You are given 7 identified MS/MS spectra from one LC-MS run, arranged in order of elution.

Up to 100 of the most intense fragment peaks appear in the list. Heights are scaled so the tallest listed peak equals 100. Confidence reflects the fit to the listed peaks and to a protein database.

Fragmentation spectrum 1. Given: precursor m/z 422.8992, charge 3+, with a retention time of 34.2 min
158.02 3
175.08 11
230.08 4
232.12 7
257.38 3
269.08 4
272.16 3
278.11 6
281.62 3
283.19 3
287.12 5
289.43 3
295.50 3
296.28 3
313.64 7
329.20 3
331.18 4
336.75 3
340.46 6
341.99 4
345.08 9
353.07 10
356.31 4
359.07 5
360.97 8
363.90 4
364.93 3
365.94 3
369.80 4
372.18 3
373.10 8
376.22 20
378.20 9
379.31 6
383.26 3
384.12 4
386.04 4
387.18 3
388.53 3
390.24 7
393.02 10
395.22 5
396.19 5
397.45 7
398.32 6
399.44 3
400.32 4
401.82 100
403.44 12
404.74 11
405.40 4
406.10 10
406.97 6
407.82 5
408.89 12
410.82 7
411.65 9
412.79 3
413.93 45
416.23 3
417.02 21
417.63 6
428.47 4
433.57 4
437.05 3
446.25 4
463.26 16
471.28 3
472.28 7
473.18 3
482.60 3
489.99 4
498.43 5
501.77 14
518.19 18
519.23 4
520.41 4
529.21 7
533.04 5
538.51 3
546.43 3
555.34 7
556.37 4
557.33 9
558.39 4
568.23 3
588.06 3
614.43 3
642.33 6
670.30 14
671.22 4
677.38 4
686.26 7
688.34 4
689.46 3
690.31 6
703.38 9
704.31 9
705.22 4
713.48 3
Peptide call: HMHIADVSK(+229.16) (99%)
Calculated monoisotopic mass: 1265.6753 Da; Share of listed intensity explained: 13%
Interpreted peaks: 376.22 -> y1; 463.26 -> y2; 677.38 -> y4; 269.08 -> b2; 406.10 -> b3; 353.07 -> b6^2; 378.20 -> a3; 417.02 -> prec-H2O^3

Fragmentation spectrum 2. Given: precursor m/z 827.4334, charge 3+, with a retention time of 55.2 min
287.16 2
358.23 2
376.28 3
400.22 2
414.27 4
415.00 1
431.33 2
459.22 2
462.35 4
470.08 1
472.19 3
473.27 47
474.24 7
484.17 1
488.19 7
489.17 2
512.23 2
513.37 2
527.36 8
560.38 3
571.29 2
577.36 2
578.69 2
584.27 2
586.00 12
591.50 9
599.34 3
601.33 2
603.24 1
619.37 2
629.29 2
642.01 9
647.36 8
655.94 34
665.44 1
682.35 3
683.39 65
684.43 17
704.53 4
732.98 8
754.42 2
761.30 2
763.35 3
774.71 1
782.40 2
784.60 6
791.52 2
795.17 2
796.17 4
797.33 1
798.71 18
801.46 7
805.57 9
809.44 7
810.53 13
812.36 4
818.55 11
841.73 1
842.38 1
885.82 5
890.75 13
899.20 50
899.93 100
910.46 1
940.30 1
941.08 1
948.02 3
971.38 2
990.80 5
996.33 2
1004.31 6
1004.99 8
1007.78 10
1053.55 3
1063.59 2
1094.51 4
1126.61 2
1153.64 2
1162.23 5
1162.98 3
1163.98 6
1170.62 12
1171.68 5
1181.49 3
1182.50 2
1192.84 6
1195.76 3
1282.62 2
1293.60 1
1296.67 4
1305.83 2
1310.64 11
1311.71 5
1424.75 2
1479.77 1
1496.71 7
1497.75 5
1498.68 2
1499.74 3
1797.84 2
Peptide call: (+229.16)-SRQPEPEQEPGMSDPLPK(+229.16) (99%)
Calculated monoisotopic mass: 2479.2783 Da; Share of listed intensity explained: 53%
Interpreted peaks: 376.28 -> y1; 683.39 -> y4; 1170.62 -> y9; 586.00 -> y9^2; 601.33 -> b3; 414.27 -> b5^2; 1053.55 -> b7; 527.36 -> b7^2; 1181.49 -> b8; 591.50 -> b8^2; 1310.64 -> b9; 655.94 -> b9^2; 704.53 -> b10^2; 732.98 -> b11^2; 798.71 -> b12^2; 1797.84 -> b14; 899.20 -> b14^2; 948.02 -> b15^2; 818.55 -> y13-H2O^2; 809.44 -> b5-H2O; 810.53 -> b5-NH3; 473.27 -> y2 or b2; 890.75 -> b14-H2O^2 or b14-NH3^2; 684.43 -> y4 isotope; 1171.68 -> y9 isotope; 1182.50 -> b8 isotope; 1311.71 -> b9 isotope

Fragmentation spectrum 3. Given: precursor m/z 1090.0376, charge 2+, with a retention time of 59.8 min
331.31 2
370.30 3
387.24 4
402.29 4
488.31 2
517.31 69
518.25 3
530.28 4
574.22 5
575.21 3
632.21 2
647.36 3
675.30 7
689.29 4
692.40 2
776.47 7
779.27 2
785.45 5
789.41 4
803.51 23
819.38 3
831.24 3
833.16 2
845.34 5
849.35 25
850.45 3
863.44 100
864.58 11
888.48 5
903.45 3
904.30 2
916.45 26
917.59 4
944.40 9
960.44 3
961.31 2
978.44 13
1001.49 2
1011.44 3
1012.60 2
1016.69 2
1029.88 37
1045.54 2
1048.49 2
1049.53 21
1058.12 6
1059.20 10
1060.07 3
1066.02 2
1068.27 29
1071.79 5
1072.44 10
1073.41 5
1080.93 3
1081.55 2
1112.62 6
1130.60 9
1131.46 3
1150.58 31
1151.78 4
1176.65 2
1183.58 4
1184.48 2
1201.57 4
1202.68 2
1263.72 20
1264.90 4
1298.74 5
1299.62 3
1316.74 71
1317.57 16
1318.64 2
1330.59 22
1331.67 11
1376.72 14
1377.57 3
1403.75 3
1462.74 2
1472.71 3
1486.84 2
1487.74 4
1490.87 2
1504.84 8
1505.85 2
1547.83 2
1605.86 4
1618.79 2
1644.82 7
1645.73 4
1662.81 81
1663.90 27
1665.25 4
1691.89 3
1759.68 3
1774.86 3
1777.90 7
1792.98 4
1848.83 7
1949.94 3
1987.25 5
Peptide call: (+229.16)-TADGTQLLTADSSGGSTPDR (99%)
Calculated monoisotopic mass: 2178.0603 Da; Share of listed intensity explained: 72%
Interpreted peaks: 387.24 -> y3; 488.31 -> y4; 689.29 -> y7; 776.47 -> y8; 863.44 -> y9; 978.44 -> y10; 1049.53 -> y11; 1150.58 -> y12; 1263.72 -> y13; 1376.72 -> y14; 1504.84 -> y15; 1605.86 -> y16; 1662.81 -> y17; 1777.90 -> y18; 1848.83 -> y19; 331.31 -> b1; 402.29 -> b2; 517.31 -> b3; 574.22 -> b4; 675.30 -> b5; 803.51 -> b6; 916.45 -> b7; 1130.60 -> b9; 1201.57 -> b10; 1316.74 -> b11; 1403.75 -> b12; 1490.87 -> b13; 1547.83 -> b14; 1691.89 -> b16; 1792.98 -> b17; 370.30 -> y3-NH3; 845.34 -> y9-H2O; 960.44 -> y10-H2O; 1486.84 -> y15-H2O; 1487.74 -> y15-NH3; 1644.82 -> y17-H2O; 785.45 -> b6-H2O; 1112.62 -> b9-H2O; 1298.74 -> b11-H2O; 1472.71 -> b13-H2O; 1774.86 -> b17-H2O; 647.36 -> a5; 888.48 -> a7; 1462.74 -> a13; 518.25 -> b3 isotope; 864.58 -> y9 isotope; 917.59 -> b7 isotope; 1131.46 -> b9 isotope; 1151.78 -> y12 isotope; 1202.68 -> b10 isotope; 1264.90 -> y13 isotope; 1317.57 -> b11 isotope; 1377.57 -> y14 isotope; 1505.85 -> y15 isotope; 1663.90 -> y17 isotope

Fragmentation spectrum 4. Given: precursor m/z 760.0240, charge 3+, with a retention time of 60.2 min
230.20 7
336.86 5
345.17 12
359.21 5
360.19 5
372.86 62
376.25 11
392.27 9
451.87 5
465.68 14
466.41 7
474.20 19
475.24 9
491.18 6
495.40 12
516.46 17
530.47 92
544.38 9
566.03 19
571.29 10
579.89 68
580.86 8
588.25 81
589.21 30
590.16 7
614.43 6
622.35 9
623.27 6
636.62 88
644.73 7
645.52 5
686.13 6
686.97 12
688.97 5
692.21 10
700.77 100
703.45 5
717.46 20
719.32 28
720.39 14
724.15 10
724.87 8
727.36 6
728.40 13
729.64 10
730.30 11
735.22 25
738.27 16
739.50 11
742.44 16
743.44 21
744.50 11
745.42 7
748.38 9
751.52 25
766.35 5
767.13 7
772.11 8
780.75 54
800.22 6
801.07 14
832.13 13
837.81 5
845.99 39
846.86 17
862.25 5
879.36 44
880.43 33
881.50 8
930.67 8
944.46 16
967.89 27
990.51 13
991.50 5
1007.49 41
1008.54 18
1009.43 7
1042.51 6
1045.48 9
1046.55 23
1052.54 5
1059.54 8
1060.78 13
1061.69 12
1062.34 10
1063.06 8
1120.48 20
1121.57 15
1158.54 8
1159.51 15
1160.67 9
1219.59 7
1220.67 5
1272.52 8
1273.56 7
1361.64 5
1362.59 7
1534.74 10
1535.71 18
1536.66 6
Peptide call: (+229.16)-DRQDGEEVLQC(+57.02)MPVC(+57.02)GR (99%)
Calculated monoisotopic mass: 2277.0503 Da; Share of listed intensity explained: 56%
Interpreted peaks: 491.18 -> y4; 588.25 -> y5; 719.32 -> y6; 879.36 -> y7; 1007.49 -> y8; 1120.48 -> y9; 1219.59 -> y10; 1534.74 -> y13; 967.89 -> y16^2; 345.17 -> b1; 372.86 -> b4^2; 465.68 -> b6^2; 1059.54 -> b7; 530.47 -> b7^2; 1158.54 -> b8; 579.89 -> b8^2; 636.62 -> b9^2; 700.77 -> b10^2; 780.75 -> b11^2; 845.99 -> b12^2; 1052.54 -> b16^2; 474.20 -> y4-NH3; 862.25 -> y7-NH3; 730.30 -> y12-H2O^2; 727.36 -> b4-NH3; 1042.51 -> b7-NH3; 589.21 -> y5 isotope; 720.39 -> y6 isotope; 1008.54 -> y8 isotope; 1121.57 -> y9 isotope; 1220.67 -> y10 isotope

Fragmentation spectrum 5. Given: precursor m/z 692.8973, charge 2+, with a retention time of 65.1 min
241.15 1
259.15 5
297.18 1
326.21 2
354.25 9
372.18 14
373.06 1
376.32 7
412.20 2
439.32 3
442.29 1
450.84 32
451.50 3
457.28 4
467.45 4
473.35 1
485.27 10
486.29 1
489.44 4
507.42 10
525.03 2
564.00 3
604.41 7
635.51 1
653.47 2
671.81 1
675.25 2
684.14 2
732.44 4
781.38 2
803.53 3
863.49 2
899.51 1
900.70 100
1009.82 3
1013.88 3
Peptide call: EELLPAQDIK(+229.16) (99%)
Calculated monoisotopic mass: 1383.7812 Da; Share of listed intensity explained: 86%
Interpreted peaks: 376.32 -> y1; 489.44 -> y2; 604.41 -> y3; 732.44 -> y4; 803.53 -> y5; 900.70 -> y6; 450.84 -> y6^2; 507.42 -> y7^2; 564.00 -> y8^2; 259.15 -> b2; 372.18 -> b3; 485.27 -> b4; 241.15 -> b2-H2O; 354.25 -> b3-H2O; 457.28 -> a4; 684.14 -> prec-H2O^2; 373.06 -> b3 isotope; 486.29 -> b4 isotope

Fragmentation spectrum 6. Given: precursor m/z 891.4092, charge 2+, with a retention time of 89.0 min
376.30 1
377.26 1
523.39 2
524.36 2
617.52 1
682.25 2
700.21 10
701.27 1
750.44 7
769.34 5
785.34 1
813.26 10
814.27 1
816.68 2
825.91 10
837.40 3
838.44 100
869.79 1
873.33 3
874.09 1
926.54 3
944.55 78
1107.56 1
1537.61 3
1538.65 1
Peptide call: (+229.16)-EYC(+57.02)GVPGDGDEELL (90%)
Calculated monoisotopic mass: 1780.8028 Da; Share of listed intensity explained: 75%
Interpreted peaks: 944.55 -> y9; 838.44 -> b5; 1107.56 -> b8; 1537.61 -> b12; 926.54 -> y9-H2O; 1538.65 -> b12 isotope

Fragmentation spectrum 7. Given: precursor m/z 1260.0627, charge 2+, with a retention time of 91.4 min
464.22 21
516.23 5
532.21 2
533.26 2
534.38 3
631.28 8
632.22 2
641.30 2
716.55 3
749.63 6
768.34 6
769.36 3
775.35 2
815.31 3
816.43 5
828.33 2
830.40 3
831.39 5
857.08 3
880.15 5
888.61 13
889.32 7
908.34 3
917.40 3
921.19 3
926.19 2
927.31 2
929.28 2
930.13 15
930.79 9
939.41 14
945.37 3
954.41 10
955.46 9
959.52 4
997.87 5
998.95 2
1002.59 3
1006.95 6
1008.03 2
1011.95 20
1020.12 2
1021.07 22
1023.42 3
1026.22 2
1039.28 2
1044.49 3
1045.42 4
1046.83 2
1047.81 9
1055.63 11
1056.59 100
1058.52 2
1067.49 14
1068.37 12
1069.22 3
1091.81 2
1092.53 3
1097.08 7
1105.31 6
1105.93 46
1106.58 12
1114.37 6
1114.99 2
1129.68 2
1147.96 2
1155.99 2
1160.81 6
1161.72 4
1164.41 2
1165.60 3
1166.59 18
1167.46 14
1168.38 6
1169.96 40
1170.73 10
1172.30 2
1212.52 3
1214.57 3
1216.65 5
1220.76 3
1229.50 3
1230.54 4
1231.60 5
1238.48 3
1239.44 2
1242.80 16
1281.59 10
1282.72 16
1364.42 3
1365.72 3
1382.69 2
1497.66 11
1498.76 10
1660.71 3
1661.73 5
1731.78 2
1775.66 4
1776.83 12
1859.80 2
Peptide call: (+229.16)-GNDDHWIVDTDYDTYAVQY (99%)
Calculated monoisotopic mass: 2518.1128 Da; Share of listed intensity explained: 32%
Interpreted peaks: 1238.48 -> y10; 516.23 -> b3; 631.28 -> b4; 768.34 -> b5; 954.41 -> b6; 1067.49 -> b7; 1166.59 -> b8; 1281.59 -> b9; 1382.69 -> b10; 1497.66 -> b11; 1660.71 -> b12; 888.61 -> b13^2; 939.41 -> b14^2; 1105.93 -> b17^2; 1169.96 -> b18^2; 1859.80 -> b14-NH3; 632.22 -> b4 isotope; 769.36 -> b5 isotope; 1167.46 -> b8 isotope; 1239.44 -> y10 isotope; 1498.76 -> b11 isotope

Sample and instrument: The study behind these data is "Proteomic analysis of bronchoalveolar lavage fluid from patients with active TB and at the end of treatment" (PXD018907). organism=Homo sapiens. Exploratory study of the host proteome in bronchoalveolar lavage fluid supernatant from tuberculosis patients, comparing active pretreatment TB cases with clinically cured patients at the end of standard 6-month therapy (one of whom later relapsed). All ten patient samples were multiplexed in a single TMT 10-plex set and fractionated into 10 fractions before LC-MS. BALF supernatant filtered, concentrated, albumin/IgG depleted, acetone precipitated, FASP trypsin digestion, TMT 10-plex labelling, pooled, C18 StageTip high-pH fractionation (10 fractions); nanoLC C18, Orbitrap Fusion Lumos, positive DDA SPS-MS3. Recorded for this sample: material: bronchoalveolar lavage fluid supernatant; mixed groups: active TB pretreatment and end of treatment in one TMT set; extract: albumin and IgG depleted, C18 StageTip fractionated peptides; fraction: fraction 2. Protein cleavage by trypsin. Instrument: Orbitrap Fusion Lumos, CID. The fragment scans are low resolution (about ±0.5 m/z).